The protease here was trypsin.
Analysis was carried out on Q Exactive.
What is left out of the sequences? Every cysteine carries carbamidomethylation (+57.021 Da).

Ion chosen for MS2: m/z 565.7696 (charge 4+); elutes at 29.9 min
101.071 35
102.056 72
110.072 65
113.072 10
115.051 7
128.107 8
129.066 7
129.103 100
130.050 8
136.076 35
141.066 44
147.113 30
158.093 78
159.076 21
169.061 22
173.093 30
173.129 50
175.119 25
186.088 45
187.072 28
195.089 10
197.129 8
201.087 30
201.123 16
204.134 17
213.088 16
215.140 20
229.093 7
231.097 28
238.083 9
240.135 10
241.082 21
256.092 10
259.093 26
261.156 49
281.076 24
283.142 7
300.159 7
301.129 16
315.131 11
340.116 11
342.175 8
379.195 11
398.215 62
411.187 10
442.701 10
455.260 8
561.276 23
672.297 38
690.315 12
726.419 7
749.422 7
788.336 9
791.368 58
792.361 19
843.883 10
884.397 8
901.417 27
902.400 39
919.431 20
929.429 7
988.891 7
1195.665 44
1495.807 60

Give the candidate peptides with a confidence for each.
1) NAEELGEEKNNIQTEYHGGK (very strong, 99%)

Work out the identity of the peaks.
101.07 Q immonium, 102.06 E immonium, 110.07 H immonium, 115.05 int GG, 129.10 y1-H2O, 136.08 Y immonium, 147.11 y1, 158.09 a2, 159.08 int GE-CO, 169.06 b2-NH3, 173.09 int AE-CO, 186.09 b2, 187.07 int GE, 195.09 int HG, 201.09 int AE, 204.13 y2, 213.09 int TE-H2O, 229.09 int NN, 231.10 int TE, 241.08 int EE-H2O, 259.09 int EE, 261.16 y3, 301.13 int YH, 315.13 b3, 342.18 int NNI, 398.22 y4, 561.28 y5, 690.32 y6, 791.37 y7, 843.88 y15-NH3(2+), 901.42 y8-H2O, 902.40 y8-NH3, 919.43 y8